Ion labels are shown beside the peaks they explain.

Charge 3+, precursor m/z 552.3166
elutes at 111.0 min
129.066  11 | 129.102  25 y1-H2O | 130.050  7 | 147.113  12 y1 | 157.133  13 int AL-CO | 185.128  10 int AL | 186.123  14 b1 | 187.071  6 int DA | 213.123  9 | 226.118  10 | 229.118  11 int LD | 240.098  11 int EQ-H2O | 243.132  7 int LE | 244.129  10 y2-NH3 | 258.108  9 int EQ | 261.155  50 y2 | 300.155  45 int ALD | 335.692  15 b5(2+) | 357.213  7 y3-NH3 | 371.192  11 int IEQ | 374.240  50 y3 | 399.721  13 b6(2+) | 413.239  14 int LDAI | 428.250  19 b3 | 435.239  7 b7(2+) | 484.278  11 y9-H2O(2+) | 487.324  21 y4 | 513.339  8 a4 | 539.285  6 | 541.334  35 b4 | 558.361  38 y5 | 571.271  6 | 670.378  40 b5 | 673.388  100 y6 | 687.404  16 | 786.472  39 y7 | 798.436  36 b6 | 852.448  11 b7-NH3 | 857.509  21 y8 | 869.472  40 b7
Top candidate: [Carbamidomethyl]-KLEIEQALDAILNK
Reliability: 80%
Other possibilities: K[Carbamidomethyl]LEIEQALDAILNK - 10%
The fragments leave the site open.
Precursor neutral mass: 1653.928 Da

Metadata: Digestion enzyme: trypsin. MS2 spectra: HCD, acquired on Orbitrap Exploris 480.